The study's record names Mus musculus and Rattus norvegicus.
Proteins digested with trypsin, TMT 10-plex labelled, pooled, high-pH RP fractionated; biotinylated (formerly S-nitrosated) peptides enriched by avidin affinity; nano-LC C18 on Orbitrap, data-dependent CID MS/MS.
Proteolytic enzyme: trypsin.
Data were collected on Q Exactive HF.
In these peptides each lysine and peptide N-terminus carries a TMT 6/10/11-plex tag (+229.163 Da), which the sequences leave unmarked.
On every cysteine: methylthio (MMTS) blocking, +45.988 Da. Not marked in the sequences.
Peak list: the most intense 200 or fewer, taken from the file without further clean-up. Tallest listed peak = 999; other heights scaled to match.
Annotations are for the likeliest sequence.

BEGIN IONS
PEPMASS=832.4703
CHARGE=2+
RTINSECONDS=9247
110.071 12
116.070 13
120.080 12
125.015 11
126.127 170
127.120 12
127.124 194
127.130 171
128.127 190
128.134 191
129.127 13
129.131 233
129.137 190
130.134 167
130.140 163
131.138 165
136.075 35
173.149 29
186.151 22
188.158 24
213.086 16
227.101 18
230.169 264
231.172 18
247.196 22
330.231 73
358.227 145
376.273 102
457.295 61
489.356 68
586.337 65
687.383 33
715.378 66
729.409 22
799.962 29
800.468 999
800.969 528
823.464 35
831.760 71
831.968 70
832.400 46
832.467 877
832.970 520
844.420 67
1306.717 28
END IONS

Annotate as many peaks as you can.
126.127 = reporter ion, 127.120 = reporter ion, 127.124 = reporter ion, 127.130 = reporter ion, 128.127 = reporter ion, 128.134 = reporter ion, 129.127 = reporter ion, 129.131 = reporter ion, 129.137 = reporter ion, 130.134 = reporter ion, 130.140 = reporter ion, 131.138 = reporter ion, 230.169 = intact tag, 231.172 = intact tag iso1, 330.231 = a1, 358.227 = b1, 376.273 = y1, 457.295 = b2, 489.356 = y2, 586.337 = b3, 687.383 = a4, 715.378 = b4, 800.468 = parent-CH4SO 2+, 800.969 = parent-CH4SO 2+ iso1, 823.464 = parent-H2O 2+, 832.467 = parent 2+, 832.970 = parent 2+ iso1, 844.420 = b5, 1306.717 = y9

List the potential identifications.
1) QVEEEIM[Oxidation]ALK [0.99]

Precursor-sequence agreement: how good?
m/z calculated: 832.4707. Resulting error: -0.5 ppm.

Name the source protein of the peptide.
Plectin (Plec, Q9QXS1, Mus musculus), residues 2067 to 2076; the same sequence is also encoded elsewhere (other genes: 1).